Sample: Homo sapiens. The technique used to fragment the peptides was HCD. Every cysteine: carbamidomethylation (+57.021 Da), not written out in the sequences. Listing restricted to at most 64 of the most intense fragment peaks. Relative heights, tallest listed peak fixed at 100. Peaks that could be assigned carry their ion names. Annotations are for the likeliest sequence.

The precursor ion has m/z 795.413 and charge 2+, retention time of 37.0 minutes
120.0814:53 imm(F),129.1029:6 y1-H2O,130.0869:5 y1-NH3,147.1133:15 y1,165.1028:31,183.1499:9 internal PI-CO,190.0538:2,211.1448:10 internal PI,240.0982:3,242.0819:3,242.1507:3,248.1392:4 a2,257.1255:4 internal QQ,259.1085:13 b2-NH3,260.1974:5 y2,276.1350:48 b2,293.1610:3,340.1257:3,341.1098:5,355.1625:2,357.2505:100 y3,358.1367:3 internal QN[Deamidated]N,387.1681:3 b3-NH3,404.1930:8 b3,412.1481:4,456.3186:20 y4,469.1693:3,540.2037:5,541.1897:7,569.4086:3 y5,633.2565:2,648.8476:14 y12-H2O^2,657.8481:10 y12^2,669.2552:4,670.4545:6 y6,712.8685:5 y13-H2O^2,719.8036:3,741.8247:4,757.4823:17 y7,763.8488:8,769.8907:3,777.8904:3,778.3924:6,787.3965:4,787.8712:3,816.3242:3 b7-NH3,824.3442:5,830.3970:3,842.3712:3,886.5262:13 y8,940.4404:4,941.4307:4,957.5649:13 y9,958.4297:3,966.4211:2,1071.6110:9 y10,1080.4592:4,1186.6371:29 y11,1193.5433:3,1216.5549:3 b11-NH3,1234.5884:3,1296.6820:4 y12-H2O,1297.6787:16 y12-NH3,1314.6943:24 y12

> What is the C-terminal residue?
Lysine, symbol K.

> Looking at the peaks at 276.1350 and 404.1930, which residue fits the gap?
Peak-to-peak difference 128.0580; matches glutamine (Q), residue mass 128.0586.

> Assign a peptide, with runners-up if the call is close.
FQQN[Deamidated]NAESTIVPIK
Est. probability: 95%

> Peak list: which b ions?
b2 and b3.

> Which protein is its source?
Low-density lipoprotein receptor class A domain-containing protein 4 (LDLRAD4, O15165), residues 283 to 296.

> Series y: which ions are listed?
y1, y2, y3, y4, y5, y6, y7, y8, y9, y10, y11 and y12.